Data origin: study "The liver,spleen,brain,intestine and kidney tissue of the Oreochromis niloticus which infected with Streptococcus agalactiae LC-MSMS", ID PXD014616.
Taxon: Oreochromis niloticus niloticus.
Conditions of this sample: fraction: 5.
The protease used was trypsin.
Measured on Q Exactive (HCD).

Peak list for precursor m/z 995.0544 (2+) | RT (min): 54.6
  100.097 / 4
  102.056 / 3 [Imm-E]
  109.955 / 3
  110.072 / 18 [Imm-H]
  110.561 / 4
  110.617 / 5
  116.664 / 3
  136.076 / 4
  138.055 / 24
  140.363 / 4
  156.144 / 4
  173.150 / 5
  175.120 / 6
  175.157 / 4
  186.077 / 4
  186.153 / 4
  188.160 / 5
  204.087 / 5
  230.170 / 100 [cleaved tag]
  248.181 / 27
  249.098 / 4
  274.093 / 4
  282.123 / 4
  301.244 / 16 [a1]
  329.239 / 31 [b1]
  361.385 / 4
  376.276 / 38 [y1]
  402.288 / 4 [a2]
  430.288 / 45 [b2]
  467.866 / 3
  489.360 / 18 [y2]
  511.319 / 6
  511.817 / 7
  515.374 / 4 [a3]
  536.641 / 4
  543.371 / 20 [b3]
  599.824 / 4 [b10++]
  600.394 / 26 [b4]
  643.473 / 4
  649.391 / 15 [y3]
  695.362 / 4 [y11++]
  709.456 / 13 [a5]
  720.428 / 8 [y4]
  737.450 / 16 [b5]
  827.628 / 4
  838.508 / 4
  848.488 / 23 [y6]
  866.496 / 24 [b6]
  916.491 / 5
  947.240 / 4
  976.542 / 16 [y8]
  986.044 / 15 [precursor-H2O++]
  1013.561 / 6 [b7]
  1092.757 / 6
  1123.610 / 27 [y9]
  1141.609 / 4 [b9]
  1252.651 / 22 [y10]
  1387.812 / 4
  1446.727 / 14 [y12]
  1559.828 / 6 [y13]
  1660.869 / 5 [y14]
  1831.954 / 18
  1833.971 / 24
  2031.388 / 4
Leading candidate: [TMT6plex]-VTLGHEFGAGAAC[Carbamidomethyl]LK[TMT6plex]
Confidence: very high
PTMs: a TMT 6/10/11-plex tag on the N-terminus, carbamidomethylation on C13 and a TMT 6/10/11-plex tag on K15 | Molecular formula: C83[13C]8H147N21[15N]2O24S | Calculated monoisotopic mass: 1988.0919 Da | Matched intensity: 70% | Cleavages seen: 13 of 14 | Organism: Oreochromis niloticus | Precursor neutral mass: 1988.094 Da